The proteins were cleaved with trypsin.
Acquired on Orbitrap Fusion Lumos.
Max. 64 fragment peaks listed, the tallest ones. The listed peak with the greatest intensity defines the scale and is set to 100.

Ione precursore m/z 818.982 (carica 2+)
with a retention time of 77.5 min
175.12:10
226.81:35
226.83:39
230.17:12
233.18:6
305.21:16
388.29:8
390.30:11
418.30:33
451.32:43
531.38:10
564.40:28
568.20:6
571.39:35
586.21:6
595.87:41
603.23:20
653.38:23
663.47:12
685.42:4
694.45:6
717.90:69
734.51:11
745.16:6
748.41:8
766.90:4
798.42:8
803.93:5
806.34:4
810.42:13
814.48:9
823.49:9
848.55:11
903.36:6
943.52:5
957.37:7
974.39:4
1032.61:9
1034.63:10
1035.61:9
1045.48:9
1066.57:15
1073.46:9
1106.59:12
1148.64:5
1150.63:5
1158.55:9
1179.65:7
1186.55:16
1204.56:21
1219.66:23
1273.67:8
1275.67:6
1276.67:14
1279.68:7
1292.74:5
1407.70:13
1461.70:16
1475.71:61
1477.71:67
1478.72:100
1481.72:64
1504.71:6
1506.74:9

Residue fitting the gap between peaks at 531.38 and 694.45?
Observed 163.07, residue mass 163.06, matched to tyrosine (Y).

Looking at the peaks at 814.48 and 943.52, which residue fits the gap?
That is a gap of 129.04, so it matches glutamate (E) (residue mass 129.04).

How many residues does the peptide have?
11 residues long.

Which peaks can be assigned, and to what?
y1 175.12
cleaved tag 305.21
a1 390.30
b1 418.30
b2 531.38
y5 571.39
b3 694.45
y7 814.48
b4 823.49
y8 943.52
b6 1066.57
y9 1106.59
b7 1179.65
y10 1219.66
b8 1292.74

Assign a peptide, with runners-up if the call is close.
[TMTpro]-IIYEQDLIVAR
Match confidence: 0.99

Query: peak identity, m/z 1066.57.
m/z 1066.57: b6, the first 6 residues (IIYEQD), charge 1+.

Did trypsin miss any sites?
Zero missed sites.